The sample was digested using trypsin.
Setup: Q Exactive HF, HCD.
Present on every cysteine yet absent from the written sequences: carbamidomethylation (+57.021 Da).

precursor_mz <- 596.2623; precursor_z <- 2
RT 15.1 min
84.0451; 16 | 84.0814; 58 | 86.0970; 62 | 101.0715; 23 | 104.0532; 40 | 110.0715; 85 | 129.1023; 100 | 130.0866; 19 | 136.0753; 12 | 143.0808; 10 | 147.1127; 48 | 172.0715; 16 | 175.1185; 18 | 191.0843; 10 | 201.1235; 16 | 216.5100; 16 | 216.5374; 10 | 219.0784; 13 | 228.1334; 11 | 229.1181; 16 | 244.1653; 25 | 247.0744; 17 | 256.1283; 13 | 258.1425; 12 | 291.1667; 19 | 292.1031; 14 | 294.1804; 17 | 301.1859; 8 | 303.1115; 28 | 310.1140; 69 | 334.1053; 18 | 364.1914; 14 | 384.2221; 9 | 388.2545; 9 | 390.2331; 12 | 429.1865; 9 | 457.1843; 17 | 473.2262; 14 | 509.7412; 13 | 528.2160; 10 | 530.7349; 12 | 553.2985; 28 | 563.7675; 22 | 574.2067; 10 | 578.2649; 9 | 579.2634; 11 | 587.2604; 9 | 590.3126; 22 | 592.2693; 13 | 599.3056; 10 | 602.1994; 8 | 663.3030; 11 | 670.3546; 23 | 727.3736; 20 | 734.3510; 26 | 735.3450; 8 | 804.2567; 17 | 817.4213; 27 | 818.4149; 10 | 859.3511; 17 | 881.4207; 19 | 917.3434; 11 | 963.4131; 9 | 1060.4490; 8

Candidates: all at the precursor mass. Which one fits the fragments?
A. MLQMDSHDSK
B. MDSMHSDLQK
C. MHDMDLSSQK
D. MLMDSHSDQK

B, sequence MDSMHSDLQK. Matched ions (b and y): 2 for A, 12 for B, 3 for C and 3 for D.

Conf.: confident, 99%
Marked peaks: 84.0451 Q-17 immonium | 84.0814 K-17 immonium | 86.0970 L/I immonium | 101.0715 Q immonium | 104.0532 M immonium | 110.0715 H immonium | 129.1023 y1-18 | 130.0866 y1-17 | 147.1127 y1 | 219.0784 a2 | 247.0744 b2 | 258.1425 y2-17 | 334.1053 b3 | 364.1914 y6^2 | 388.2545 y3 | 473.2262 y8^2 | 530.7349 y9^2 | 574.2067 a5 | 587.2604 parent-18^2 | 590.3126 y5 | 602.1994 b5 | 727.3736 y6 | 804.2567 b7 | 917.3434 b8
Probably mixed in: DGHFAAGSM[Oxidation]GPK/2 at m/z 595.77, with 244.1653 y2 | 301.1859 y3 | 310.1140 b3 | 457.1843 b4 | 528.2160 b5 | 734.3510 y8 | 881.4207 y9